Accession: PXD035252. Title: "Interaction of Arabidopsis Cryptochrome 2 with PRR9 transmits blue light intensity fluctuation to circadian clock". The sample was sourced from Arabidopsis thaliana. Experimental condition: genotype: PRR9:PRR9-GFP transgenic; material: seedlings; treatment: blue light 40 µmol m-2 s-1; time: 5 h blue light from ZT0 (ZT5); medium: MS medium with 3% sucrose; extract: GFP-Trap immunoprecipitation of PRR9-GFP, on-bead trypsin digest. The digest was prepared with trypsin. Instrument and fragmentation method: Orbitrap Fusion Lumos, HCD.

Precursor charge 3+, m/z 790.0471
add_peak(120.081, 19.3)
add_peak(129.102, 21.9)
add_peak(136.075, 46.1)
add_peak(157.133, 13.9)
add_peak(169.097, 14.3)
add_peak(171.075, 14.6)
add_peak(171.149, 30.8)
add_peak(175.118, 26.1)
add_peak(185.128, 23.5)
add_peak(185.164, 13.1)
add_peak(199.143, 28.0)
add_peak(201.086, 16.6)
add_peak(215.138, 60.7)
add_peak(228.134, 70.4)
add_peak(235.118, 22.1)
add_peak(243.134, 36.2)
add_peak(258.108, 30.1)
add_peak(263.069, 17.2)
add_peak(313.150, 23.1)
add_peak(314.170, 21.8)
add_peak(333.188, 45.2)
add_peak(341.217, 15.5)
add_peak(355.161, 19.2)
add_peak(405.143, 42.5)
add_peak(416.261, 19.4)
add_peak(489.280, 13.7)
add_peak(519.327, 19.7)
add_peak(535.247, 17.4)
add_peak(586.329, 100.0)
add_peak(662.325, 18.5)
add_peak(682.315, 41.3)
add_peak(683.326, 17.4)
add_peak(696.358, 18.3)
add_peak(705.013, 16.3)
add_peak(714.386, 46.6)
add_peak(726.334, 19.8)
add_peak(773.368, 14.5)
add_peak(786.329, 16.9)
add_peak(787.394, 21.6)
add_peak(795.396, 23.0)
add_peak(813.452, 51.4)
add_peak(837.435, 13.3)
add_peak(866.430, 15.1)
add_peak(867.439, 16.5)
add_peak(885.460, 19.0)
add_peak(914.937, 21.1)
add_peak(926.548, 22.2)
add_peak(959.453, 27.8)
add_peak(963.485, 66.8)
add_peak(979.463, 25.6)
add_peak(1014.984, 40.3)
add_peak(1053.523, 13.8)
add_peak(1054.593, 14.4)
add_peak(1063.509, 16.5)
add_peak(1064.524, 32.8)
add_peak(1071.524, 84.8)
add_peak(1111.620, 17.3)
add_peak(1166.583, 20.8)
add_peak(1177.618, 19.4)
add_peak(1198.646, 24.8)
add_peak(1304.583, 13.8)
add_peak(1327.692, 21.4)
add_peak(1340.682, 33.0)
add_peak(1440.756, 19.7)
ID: IEYC[+57.0215]EPHVYITPAIFSDGTR
Reliability: secure
Mods: carbamidomethylation on C4
Elemental formula: C107H158N26O33S
Theoretical neutral mass: 2367.1205 Da
Mass error: -0.4 ppm
Intensity explained: 32%
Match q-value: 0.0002
Peak annotations: 120.081 -> F immonium, 136.075 -> Y immonium, 175.118 -> y(1), 215.138 -> a(2), 243.134 -> b(2), 333.188 -> y(3), 535.247 -> y(5), 662.325 -> y(12)-NH3^2+, 682.315 -> y(6), 795.396 -> y(7), 837.435 -> y(15)^2+, 866.430 -> y(8), 867.439 -> y(8) M+1, 963.485 -> y(9), 1063.509 -> y(18)^2+, 1064.524 -> y(10), 1177.618 -> y(11), 1304.583 -> b(10), 1340.682 -> y(12)